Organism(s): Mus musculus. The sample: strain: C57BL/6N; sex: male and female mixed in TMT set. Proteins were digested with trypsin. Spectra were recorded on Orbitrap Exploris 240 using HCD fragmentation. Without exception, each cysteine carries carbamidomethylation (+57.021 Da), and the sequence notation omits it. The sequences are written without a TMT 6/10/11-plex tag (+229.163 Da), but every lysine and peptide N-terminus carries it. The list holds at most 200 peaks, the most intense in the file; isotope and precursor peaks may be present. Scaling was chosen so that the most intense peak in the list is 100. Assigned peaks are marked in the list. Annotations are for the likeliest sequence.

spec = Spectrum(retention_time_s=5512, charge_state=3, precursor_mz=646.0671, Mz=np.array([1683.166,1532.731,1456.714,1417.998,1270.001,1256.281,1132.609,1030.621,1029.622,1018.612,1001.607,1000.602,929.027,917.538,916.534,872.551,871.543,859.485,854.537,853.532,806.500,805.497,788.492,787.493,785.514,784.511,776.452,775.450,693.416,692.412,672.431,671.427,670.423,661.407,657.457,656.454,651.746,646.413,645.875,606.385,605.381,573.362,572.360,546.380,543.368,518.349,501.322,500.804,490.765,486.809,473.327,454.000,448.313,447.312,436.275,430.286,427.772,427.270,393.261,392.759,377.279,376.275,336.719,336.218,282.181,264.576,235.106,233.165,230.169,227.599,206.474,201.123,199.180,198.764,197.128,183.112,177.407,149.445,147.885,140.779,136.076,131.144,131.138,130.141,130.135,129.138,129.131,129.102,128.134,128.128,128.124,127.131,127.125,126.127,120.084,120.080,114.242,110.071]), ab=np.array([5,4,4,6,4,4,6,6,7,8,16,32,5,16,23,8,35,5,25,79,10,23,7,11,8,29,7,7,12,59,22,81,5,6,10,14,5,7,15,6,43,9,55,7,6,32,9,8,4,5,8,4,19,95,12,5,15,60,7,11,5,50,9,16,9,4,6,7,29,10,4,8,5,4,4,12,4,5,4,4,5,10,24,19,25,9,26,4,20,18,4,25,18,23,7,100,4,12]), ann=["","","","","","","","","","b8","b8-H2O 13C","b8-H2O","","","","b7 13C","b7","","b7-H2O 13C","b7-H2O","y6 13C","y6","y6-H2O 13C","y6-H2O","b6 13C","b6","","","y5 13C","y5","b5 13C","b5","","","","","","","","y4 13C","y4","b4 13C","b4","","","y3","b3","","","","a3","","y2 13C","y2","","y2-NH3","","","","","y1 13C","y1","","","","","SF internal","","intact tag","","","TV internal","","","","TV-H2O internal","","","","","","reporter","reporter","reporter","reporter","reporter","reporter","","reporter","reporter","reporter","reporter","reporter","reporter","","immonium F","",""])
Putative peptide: ATVAVLSFILSSAAK
Probability: 99%
Modifications: only the fixed ones
Molecular formula: C84[13C]8H156N18[15N]2O24
Calculated mass: 1935.1810 Da
Precursor error: -0.8 ppm
Backbone bonds with an ion: 12 of 14
Stretches of unproven order: A1-V3